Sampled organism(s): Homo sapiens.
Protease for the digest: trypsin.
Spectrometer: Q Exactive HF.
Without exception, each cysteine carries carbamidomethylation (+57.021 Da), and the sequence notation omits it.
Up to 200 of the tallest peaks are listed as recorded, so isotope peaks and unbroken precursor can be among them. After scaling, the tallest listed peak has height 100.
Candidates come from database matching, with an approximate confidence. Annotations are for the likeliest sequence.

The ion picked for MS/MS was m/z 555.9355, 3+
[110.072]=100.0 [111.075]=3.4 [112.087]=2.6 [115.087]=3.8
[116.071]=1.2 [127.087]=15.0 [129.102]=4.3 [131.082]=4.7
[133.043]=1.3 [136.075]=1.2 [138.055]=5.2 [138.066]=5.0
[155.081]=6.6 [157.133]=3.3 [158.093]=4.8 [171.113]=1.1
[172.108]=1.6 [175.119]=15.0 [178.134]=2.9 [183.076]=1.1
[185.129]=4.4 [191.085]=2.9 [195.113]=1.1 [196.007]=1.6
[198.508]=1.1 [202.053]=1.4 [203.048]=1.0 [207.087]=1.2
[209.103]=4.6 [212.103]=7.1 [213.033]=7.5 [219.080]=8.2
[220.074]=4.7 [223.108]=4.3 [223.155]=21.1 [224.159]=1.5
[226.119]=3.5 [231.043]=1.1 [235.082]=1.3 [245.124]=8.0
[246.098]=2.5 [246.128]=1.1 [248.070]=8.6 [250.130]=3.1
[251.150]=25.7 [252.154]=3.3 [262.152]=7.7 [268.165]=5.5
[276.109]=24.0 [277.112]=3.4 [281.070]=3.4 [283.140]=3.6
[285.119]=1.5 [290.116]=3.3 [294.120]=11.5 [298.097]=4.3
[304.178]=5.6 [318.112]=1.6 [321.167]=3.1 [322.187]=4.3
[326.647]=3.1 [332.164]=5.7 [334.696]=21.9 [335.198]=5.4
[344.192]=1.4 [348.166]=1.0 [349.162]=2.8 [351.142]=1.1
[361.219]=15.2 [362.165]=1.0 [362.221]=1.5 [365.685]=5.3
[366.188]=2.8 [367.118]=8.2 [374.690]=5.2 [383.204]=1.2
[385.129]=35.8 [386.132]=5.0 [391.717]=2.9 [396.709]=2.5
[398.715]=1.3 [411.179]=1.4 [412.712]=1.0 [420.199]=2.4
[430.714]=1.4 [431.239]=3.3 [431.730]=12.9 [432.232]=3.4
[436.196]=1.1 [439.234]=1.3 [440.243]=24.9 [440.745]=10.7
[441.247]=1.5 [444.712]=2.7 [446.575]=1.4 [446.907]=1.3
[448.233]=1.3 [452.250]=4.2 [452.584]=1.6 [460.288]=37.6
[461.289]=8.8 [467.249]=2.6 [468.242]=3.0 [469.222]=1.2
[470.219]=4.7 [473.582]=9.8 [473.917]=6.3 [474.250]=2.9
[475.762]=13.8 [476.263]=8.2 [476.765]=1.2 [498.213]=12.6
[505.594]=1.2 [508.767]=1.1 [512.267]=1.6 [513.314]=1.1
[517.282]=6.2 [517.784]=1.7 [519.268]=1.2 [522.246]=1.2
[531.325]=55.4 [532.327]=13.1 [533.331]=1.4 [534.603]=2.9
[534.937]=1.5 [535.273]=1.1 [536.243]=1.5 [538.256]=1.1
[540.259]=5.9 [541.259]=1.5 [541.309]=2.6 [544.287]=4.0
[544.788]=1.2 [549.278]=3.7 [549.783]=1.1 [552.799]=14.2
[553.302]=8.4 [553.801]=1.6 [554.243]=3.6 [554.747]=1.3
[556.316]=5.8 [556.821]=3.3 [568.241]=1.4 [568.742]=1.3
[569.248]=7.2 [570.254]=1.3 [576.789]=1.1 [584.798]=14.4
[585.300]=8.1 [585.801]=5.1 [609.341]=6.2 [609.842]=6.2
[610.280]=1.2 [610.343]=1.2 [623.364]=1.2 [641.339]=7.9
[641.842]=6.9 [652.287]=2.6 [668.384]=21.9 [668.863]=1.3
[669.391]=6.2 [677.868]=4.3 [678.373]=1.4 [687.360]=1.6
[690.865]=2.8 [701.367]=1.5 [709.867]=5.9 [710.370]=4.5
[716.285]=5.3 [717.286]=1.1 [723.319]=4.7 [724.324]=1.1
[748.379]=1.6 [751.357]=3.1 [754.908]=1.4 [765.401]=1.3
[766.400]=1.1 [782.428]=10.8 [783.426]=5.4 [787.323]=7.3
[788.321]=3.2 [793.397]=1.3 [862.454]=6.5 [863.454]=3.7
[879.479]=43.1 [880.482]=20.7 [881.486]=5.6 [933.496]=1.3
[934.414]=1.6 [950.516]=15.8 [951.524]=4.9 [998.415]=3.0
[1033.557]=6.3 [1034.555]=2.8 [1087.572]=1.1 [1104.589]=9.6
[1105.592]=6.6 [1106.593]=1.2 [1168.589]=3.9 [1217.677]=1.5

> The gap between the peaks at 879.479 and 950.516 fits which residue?
The gap is 71.037, which matches alanine (A), residue mass 71.037.

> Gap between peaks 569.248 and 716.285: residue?
The distance between the peaks is 147.037, which fits the residue mass of methionine (M) with oxidation, 147.035.

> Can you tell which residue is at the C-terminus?
R, that is, arginine.

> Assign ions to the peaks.
175.12 = y1, 262.15 = y2, 361.22 = y3, 460.29 = y4, 531.33 = y5, 668.38 = y6, 334.70 = y6^2, 782.43 = y7, 391.72 = y7^2, 879.48 = y8, 440.24 = y8^2, 950.52 = y9, 475.76 = y9^2, 549.28 = y10^2, 1168.59 = y11, 584.80 = y11^2, 641.34 = y12^2, 709.87 = y13^2, 473.58 = y13^3, 248.07 = b2, 385.13 = b3, 498.21 = b4, 569.25 = b5, 716.29 = b6, 787.32 = b7, 998.42 = b9, 568.24 = b10^2, 158.09 = y1-NH3, 245.12 = y2-NH3, 344.19 = y3-NH3, 172.11 = y3-H2O^2, 513.31 = y5-H2O, 765.40 = y7-NH3, 383.20 = y7-NH3^2, 862.45 = y8-NH3, 431.24 = y8-H2O^2, 431.73 = y8-NH3^2, 933.50 = y9-NH3, 467.25 = y9-NH3^2, 1033.56 = y10-CH4SO, 517.28 = y10-CH4SO^2, 1104.59 = y11-CH4SO, 552.80 = y11-CH4SO^2, 1217.68 = y12-CH4SO, 609.34 = y12-CH4SO^2, 677.87 = y13-CH4SO^2, 367.12 = b3-H2O, 652.29 = b6-CH4SO, 723.32 = b7-CH4SO, 934.41 = b9-CH4SO, 220.07 = a2, 470.22 = a4, 534.60 = precursor-CH4SO^3, 157.13 = int. LA-CO, 171.11 = int. AV, 185.13 = int. LA, 191.09 = int. AM[Oxidation]-CO, 209.10 = int. HA, 212.10 = int. PN, 219.08 = int. AM[Oxidation], 223.16 = int. HL-CO, 251.15 = int. HL, 283.14 = int. APN, 290.12 = int. AM[Oxidation]A, 298.10 = int. CH, 322.19 = int. HLA, 332.16 = int. LAM[Oxidation], 349.16 = int. PNH, 411.18 = int. CHL, 420.20 = int. APNH, 469.22 = int. HLAM[Oxidation], 519.27 = int. PNHAV, 110.07 = Imm-H, 112.09 = Imm-R-NH3, 133.04 = Imm-C(cam), 111.08 = Imm-H M+1, 224.16 = int. HL-CO M+1, 246.13 = y2-NH3 M+1, 252.15 = int. HL M+1, 335.20 = y6^2 M+1, 362.22 = y3 M+1, 386.13 = b3 M+1, 432.23 = y8-NH3^2 M+1, 440.75 = y8^2 M+1, 441.25 = y8^2 M+2, 461.29 = y4 M+1, 473.92 = y13^3 M+1, 474.25 = y13^3 M+2, 476.26 = y9^2 M+1, 476.77 = y9^2 M+2, 517.78 = y10-CH4SO^2 M+1, 532.33 = y5 M+1, 533.33 = y5 M+2, 534.94 = precursor-CH4SO^3 M+1, 535.27 = precursor-CH4SO^3 M+2, 549.78 = y10^2 M+1, 553.30 = y11-CH4SO^2 M+1, 553.80 = y11-CH4SO^2 M+2, 568.74 = b10^2 M+1, 570.25 = b5 M+1, 585.30 = y11^2 M+1, 585.80 = y11^2 M+2, 609.84 = y12-CH4SO^2 M+1, 610.34 = y12-CH4SO^2 M+2, 641.84 = y12^2 M+1, 669.39 = y6 M+1, 678.37 = y13-CH4SO^2 M+1, 710.37 = y13^2 M+1, 717.29 = b6 M+1, 724.32 = b7-CH4SO M+1, 766.40 = y7-NH3 M+1, 783.43 = y7 M+1, 788.32 = b7 M+1, 863.45 = y8-NH3 M+1, 880.48 = y8 M+1, 881.49 = y8 M+2, 951.52 = y9 M+1, 1034.56 = y10-CH4SO M+1, 1105.59 = y11-CH4SO M+1, 1106.59 = y11-CH4SO M+2

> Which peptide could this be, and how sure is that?
SCHLAM[Oxidation]APNHAVVSR
Est. probability: 99%
Alternatives: -